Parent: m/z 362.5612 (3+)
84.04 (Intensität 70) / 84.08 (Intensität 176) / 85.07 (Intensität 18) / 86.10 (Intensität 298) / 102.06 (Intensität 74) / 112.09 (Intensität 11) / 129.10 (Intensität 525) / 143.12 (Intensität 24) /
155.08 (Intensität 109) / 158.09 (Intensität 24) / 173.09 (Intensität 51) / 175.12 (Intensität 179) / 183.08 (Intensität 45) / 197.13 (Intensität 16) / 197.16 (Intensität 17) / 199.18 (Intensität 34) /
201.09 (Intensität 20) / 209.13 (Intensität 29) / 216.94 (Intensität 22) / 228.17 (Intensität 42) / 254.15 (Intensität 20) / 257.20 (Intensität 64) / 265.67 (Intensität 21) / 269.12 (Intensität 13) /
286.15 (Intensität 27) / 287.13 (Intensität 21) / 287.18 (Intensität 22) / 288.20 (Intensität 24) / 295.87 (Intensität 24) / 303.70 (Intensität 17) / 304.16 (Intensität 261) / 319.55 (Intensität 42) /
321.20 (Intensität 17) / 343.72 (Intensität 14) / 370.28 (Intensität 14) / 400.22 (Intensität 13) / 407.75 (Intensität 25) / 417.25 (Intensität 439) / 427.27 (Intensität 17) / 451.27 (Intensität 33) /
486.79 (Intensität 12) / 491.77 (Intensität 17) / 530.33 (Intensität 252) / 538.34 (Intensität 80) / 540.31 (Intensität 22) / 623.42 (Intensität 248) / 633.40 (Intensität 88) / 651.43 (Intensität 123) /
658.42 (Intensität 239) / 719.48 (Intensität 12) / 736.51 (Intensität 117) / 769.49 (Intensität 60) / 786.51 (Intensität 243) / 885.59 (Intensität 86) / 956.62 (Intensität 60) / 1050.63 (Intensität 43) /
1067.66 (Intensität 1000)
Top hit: EAVKKLIER (confidence 0.99)
Modified residues: none; Chemical formula: C48H88N14O14; Error: +1.2 ppm; Protein: Unconventional myosin-Id (MYO1D, O94832); Measured neutral mass: 1084.662 Da; Order not fixed by the main ion series: none
What each peak is: 175.12 y(1), 304.16 y(2), 417.25 y(3), 209.13 y(3)++, 530.33 y(4), 265.67 y(4)++, 658.42 y(5), 786.51 y(6), 885.59 y(7), 295.87 y(7)+++, 956.62 y(8), 319.55 y(8)+++, 201.09 b(2), 158.09 y(1)-NH3, 286.15 y(2)-H2O, 287.13 y(2)-NH3, 400.22 y(3)-NH3, 321.20 y(5)-NH3++, 769.49 y(6)-NH3, 183.08 b(2)-H2O, 538.34 b(5)-H2O, 651.43 b(6)-H2O, 102.06 a(1), 173.09 a(2), 228.17 int VK, 257.20 int KK, 370.28 int KKL, 84.04 E-H2O immonium, 84.08 K-NH3 immonium, 86.10 L/I immonium, 112.09 R-NH3 immonium

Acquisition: Taxonomy: Homo sapiens. Sample conditions: extract: MHC class I immunoprecipitated peptides. Data were acquired on peptides that had not been treated with a protease. For these measurements the instrument was orbitrap.